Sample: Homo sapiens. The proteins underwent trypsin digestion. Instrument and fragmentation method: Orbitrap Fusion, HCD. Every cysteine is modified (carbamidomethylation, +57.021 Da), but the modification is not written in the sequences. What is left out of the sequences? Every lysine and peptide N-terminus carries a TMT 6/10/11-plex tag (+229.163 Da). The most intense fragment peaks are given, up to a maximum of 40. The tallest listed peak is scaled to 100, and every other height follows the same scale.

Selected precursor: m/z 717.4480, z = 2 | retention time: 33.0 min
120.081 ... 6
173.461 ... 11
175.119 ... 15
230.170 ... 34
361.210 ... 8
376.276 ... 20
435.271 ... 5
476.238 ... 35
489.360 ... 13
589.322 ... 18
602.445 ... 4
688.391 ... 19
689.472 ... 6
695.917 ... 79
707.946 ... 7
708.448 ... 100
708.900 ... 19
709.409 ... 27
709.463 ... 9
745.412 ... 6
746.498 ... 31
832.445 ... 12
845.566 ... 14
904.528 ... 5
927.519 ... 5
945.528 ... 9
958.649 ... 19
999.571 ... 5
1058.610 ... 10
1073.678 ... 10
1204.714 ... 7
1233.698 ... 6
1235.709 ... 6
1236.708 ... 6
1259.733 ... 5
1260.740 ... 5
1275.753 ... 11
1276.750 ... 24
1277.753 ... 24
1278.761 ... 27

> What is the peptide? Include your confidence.
* MDLVGSILK - 0.99

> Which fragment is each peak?
476.238: b2, 230.170: tag ion, 746.498: y5, 376.276: y1, 688.391: b4, 958.649: y7, 589.322: b3, 845.566: y6, 489.360: y2, 832.445: b6, 1073.678: y8, 1058.610: b8, 945.528: b7, 361.210: b1, 689.472: y4, 745.412: b5, 927.519: b7-H2O, 602.445: y3

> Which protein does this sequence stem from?
L-lactate dehydrogenase C chain (LDHC, P07864), residues 257 to 265.

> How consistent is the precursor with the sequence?
The mass error is +5.9 ppm, as the calculated m/z is 717.4437.

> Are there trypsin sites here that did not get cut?
No.

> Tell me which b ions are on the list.
b1, b2, b3, b4, b5, b6, b7 and b8.